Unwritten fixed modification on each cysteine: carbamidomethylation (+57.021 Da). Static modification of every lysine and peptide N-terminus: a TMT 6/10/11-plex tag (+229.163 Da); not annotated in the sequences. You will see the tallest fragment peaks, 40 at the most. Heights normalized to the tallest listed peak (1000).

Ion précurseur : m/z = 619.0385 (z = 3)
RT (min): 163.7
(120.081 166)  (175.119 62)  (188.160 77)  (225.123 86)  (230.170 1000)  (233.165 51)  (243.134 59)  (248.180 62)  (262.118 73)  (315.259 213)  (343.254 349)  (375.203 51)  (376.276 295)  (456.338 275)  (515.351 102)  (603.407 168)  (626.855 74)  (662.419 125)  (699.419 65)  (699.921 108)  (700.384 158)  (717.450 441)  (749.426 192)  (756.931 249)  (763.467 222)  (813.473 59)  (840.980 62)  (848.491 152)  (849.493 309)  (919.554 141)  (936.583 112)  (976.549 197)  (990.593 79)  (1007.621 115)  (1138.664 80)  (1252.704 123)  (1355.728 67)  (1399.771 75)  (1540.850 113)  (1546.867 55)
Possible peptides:
- LLFNMAGVTFRK (confident, 99%)
Modifications: only the fixed ones
Elemental formula: C81[13C]8H145N19[15N]2O19S
Precursor mass error: -1.0 ppm
Intensity explained: 78%
Bond coverage: 8 of 11
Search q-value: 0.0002
Species: Homo sapiens
Fragment assignments:
(120.081 166)(imm(F))  (175.119 62)(unknown)  (188.160 77)(unknown)  (225.123 86)(unknown)  (230.170 1000)(intact tag)  (233.165 51)(unknown)  (243.134 59)(unknown)  (248.180 62)(unknown)  (262.118 73)(internal FN)  (315.259 213)(a1)  (343.254 349)(b1)  (375.203 51)(internal LFN)  (376.276 295)(y1)  (456.338 275)(b2)  (515.351 102)(y2-NH3)  (603.407 168)(b3)  (626.855 74)(y9++)  (662.419 125)(y3-NH3)  (699.419 65)(unknown)  (699.921 108)(unknown)  (700.384 158)(y10++)  (717.450 441)(b4)  (749.426 192)(unknown)  (756.931 249)(y11++)  (763.467 222)(y4-NH3)  (813.473 59)(unknown)  (840.980 62)(unknown)  (848.491 152)(b5)  (849.493 309)(unknown)  (919.554 141)(y6-NH3)  (936.583 112)(y6)  (976.549 197)(b7)  (990.593 79)(y7-NH3)  (1007.621 115)(y7)  (1138.664 80)(y8)  (1252.704 123)(y9)  (1355.728 67)(unknown)  (1399.771 75)(y10)  (1540.850 113)(unknown)  (1546.867 55)(unknown)

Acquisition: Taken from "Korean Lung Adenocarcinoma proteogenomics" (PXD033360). The specimen is from Homo sapiens. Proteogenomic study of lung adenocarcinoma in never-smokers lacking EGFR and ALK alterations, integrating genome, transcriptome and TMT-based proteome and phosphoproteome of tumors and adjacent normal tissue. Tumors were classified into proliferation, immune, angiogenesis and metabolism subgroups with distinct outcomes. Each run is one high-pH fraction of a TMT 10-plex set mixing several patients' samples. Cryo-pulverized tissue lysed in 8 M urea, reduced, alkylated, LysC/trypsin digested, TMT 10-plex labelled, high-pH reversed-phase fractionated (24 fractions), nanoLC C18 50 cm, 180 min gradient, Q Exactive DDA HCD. Experimental condition: material: lung tissue; clinical group: never-smoker lung adenocarcinoma without EGFR or ALK alteration; extract: tryptic peptides, high-pH reversed-phase fraction, global proteome; fraction: 19. Protease used: trypsin. Instrument used: Q Exactive. Fragmentation used: HCD.